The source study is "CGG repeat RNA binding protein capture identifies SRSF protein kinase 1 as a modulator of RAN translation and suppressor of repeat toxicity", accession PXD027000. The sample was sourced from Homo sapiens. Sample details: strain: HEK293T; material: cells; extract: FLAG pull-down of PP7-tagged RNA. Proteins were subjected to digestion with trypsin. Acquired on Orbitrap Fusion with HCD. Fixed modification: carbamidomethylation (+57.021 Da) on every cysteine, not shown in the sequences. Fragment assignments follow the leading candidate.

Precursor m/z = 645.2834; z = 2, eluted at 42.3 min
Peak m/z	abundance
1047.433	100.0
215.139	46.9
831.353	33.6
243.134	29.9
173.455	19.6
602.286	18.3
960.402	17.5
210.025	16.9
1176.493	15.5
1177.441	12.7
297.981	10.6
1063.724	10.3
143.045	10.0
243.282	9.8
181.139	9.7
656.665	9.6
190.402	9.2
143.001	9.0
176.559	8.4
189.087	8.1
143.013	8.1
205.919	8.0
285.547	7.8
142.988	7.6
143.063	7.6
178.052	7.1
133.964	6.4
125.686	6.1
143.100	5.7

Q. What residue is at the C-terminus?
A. The residue is arginine (R).

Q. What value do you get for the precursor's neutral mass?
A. The m/z less the proton mass (1.00728), all multiplied by 2, is 1288.552 Da.

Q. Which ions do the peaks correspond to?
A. 181.139 y1 +R(+6), 602.286 y4 +EYE, 831.353 y6 +ND, 960.402 y7 +E, 1047.433 y8 +S, 243.134 b2 +LE, 215.139 a2

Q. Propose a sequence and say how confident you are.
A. LESENDEYER(+6) 99%

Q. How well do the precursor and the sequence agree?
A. From the calculated m/z, 645.2830, an error of +0.6 ppm follows.

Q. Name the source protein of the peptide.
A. Pre-mRNA-processing factor 6 (PRPF6, O94906), residues 651 to 660.